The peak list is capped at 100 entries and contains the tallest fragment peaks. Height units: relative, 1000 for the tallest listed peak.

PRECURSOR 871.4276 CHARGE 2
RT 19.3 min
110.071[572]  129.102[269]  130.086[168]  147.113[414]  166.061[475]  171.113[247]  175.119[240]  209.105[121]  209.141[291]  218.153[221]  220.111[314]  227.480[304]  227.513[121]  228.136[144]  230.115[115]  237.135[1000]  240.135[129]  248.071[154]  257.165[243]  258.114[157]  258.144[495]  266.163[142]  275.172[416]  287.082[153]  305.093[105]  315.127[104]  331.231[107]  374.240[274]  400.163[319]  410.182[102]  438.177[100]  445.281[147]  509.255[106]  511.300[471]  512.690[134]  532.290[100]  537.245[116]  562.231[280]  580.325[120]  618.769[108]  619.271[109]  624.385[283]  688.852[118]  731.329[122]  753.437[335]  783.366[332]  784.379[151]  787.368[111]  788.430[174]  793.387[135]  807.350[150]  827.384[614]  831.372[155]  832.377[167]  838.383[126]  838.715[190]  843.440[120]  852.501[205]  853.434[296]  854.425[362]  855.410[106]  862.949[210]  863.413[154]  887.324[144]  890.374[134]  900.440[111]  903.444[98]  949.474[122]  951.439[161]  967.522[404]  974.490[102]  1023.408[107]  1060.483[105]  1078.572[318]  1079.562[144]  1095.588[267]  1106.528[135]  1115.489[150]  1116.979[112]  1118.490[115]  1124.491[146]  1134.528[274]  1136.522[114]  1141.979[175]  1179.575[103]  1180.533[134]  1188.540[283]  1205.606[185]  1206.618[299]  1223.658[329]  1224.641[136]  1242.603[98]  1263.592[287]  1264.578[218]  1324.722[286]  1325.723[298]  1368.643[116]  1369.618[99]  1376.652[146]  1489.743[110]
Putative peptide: IGSC(+57.02)TQQDVELHVQK [99%]
PTMs: carbamidomethylation on C4
Calculated monoisotopic mass: 1740.8465 Da
Precursor mass error: -3.3 ppm
Bonds covered: 12 of 14
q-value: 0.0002
Protein match: Aspartate--tRNA ligase, cytoplasmic (DARS1, Q3SYZ4)
Species: Bos taurus
Fragment matches:
110.07,Imm-H
129.10,y1-H2O
130.09,y1-NH3
147.11,y1
171.11,b2
240.14,b3-H2O
258.14,b3
275.17,y2
287.08,int. GSC(+57.02)-H2O
305.09,int. GSC(+57.02)
374.24,y3
400.16,b4-H2O
511.30,y4
624.39,y5
753.44,y6
852.50,y7
890.37,b8
967.52,y8
1078.57,y9-NH3
1095.59,y9
1118.49,b10
1205.61,y10-H2O
1206.62,y10-NH3
1223.66,y10
1368.64,b12

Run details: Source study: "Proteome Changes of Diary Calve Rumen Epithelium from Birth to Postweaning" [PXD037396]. Sample from Bos taurus. The sample: strain: Holstein; material: rumen epithelium. Protein digestion was performed with trypsin. MS/MS on Q Exactive HF, fragmentation by HCD.